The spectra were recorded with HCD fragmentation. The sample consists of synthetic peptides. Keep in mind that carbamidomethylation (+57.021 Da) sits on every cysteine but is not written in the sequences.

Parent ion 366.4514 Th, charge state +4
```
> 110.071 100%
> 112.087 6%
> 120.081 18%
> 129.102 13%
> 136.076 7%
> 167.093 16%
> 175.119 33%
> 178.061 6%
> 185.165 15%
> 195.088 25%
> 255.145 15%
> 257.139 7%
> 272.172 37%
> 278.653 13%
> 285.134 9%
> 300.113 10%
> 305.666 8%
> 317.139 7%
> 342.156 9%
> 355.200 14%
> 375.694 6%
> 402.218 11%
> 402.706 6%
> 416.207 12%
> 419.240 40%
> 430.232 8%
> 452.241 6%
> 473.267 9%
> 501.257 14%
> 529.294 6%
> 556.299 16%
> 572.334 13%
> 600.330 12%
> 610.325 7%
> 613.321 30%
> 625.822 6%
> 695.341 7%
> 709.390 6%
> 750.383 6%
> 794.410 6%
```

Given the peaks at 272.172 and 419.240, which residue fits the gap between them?
The gap amounts to 147.068; the matching residue is phenylalanine (F) at residue mass 147.068.

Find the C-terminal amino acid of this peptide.
That is arginine (R).

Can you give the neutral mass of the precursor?
1461.776 Da, found by subtracting 1.00728 from the m/z and multiplying the difference by 4.

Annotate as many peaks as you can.
y1 at 175.119; y2 at 272.172; y3 at 419.240; y4 at 556.299; y4^2 at 278.653; y5 at 613.321; y6 at 750.383; y6^2 at 375.694; y10^2 at 625.822; b4 at 529.294; b11^3 at 430.232; y2-NH3 at 255.145; y3-NH3 at 402.218; a2 at 185.165; int. HG-CO at 167.093; int. HG at 195.088; int. HF-CO at 257.139; int. HF at 285.134; int. CR at 317.139; int. GHF at 342.156; int. VCR at 416.207; H immonium at 110.071; R-NH3 immonium at 112.087; F immonium at 120.081

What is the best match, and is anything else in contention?
LVCRLAHGHFPR
Conf.: near certain, 99%
Next best: n/a

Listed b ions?
b4 and b11.